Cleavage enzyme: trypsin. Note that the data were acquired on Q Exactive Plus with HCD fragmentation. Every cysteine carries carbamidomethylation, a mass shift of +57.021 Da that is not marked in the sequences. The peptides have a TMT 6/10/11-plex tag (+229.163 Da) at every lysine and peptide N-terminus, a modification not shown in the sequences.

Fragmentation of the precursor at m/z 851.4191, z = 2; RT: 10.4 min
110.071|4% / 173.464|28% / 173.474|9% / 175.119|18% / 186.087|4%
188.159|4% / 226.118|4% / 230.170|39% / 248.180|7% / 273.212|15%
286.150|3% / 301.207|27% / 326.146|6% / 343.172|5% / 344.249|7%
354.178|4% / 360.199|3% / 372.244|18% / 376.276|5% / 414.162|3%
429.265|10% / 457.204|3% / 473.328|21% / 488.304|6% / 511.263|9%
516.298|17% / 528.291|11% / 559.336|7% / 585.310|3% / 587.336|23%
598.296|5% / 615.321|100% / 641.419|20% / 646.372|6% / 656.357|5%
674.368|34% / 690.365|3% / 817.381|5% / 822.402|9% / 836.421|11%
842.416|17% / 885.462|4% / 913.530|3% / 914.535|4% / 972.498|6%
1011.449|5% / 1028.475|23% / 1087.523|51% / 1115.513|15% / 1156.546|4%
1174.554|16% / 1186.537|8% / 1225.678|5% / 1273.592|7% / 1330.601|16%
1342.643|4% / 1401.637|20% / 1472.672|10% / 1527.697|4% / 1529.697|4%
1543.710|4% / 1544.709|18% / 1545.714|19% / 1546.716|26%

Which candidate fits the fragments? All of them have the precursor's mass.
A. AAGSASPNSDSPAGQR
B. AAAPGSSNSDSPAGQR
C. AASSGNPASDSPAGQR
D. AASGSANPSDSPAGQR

A
Series b and y, matched ions: 21 for A, 15 for B, 16 for C and 19 for D.

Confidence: 99%
Peak labels: 615.321 = y6, 1087.523 = b10, 230.170 = cleaved tag, 674.368 = b6, 301.207 = b1, 587.336 = b5, 1028.475 = y10, 1401.637 = y15, 372.244 = b2, 175.119 = y1, 516.298 = b4, 842.416 = p-H2O++, 1174.554 = b11, 1330.601 = y14, 273.212 = a1, 1115.513 = y11, 528.291 = y5, 429.265 = b3, 511.263 = y5-NH3, 1186.537 = y12, 559.336 = a5, 344.249 = a2, 488.304 = a4, 646.372 = a6, 972.498 = b9, 817.381 = y8, 343.172 = y3-NH3, 598.296 = y6-NH3, 1011.449 = y10-NH3, 656.357 = b6-H2O, 885.462 = b8, 354.178 = int PAGQ, 1342.643 = b13, 1156.546 = b11-H2O, 186.087 = int GQ, 226.118 = int PAG, 360.199 = y3, 414.162 = int PNSD, 286.150 = y2-NH3